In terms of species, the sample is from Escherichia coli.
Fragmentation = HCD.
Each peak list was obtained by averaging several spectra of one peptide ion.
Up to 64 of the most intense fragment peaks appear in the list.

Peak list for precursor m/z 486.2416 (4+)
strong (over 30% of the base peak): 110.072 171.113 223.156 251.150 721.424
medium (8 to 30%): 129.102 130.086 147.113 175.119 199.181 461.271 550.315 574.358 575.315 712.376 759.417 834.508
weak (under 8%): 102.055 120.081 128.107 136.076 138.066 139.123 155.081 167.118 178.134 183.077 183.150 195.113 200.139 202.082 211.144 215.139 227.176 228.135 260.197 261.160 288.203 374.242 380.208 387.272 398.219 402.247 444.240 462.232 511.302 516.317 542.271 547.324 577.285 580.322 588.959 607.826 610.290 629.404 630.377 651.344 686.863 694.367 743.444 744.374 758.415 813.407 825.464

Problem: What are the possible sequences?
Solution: {"LGM[Oxidation]HDASDEALRVELNR": 0.99}

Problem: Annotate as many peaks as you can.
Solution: 102.06 [Imm-E]; 110.07 [Imm-H]; 171.11 [b2]; 175.12 [y1]; 402.25 [y3]; 542.27 [y14^3]; 550.32 [y9^2]; 607.83 [y10^2]; 610.29 [y16^3]; 651.34 [y11^2]; 686.86 [y12^2]; 744.37 [y13^2]